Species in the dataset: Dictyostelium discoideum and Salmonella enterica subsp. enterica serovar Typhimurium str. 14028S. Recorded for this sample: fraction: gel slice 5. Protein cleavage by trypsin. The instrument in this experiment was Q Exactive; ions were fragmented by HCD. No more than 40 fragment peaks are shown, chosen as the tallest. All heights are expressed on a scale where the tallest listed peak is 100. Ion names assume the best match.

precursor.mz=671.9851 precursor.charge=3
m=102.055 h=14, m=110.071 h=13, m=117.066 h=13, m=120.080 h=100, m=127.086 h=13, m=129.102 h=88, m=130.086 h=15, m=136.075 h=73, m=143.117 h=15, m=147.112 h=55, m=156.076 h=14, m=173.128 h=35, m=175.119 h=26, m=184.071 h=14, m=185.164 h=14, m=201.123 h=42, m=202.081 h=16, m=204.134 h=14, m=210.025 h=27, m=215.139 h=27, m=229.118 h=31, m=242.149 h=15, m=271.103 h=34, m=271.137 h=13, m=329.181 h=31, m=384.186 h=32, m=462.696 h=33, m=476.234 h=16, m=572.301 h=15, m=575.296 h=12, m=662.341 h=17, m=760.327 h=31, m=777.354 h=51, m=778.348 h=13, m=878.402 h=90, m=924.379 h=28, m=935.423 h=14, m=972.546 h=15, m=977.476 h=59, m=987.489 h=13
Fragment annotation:
- y(1), 147.112
- y(4), 476.234
- y(5), 575.296
- y(6), 662.341
- y(8), 878.402
- y(9), 977.476
- b(2), 202.081
- b(7), 777.354
- b(8), 924.379
- y(1)-18, 129.102
- y(1)-17, 130.086
- y(2)-17, 201.123
- y(3)-18, 329.181
- b(2)-18, 184.071
- b(3)-18, 271.103
- b(4)-18, 384.186
- b(7)-17, 760.327
- a(1), 117.066
- int VE, 229.118
- Imm-E, 102.055
- Imm-F, 120.080
ID: [+57.0215]-SGSIFNNM[+15.9949]IVTDSVEEAK
How sure: more likely than not, 65%
Neutral mass: 2012.933 Da